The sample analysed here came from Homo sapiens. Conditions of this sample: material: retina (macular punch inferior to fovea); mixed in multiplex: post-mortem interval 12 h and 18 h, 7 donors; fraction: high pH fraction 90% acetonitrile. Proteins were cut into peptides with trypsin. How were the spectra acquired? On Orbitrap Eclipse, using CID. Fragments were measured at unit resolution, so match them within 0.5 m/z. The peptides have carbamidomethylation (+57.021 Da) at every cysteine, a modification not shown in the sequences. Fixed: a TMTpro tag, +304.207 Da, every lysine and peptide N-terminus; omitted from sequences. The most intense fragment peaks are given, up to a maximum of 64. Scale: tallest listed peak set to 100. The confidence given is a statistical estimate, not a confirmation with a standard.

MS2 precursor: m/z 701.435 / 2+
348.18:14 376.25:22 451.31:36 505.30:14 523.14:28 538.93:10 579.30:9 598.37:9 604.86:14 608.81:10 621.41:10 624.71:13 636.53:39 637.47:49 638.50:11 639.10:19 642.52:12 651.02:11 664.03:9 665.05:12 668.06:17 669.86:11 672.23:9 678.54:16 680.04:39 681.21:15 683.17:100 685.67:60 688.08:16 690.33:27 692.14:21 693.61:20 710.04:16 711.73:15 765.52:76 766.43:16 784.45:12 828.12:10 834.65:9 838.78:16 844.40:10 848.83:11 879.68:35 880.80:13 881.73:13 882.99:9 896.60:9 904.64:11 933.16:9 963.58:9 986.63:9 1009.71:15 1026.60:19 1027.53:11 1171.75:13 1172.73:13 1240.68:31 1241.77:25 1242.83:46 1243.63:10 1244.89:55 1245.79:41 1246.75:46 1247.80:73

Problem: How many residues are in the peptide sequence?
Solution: Residues: 7.

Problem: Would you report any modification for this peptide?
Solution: No modification to report.

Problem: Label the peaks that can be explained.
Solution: 451.31 = y1 +K, 637.47 = y3 +SV, 879.68 = y5 +LE, 1026.60 = y6 +F, 376.25 = b1 +A, 636.53 = b3 +FL, 765.52 = b4 +E, 505.30 = b2-H2O, 348.18 = a1, 638.50 = y3 iso1, 880.80 = y5 iso1, 1027.53 = y6 iso1

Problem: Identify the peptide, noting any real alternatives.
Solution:
- AFLESVK (fairly high)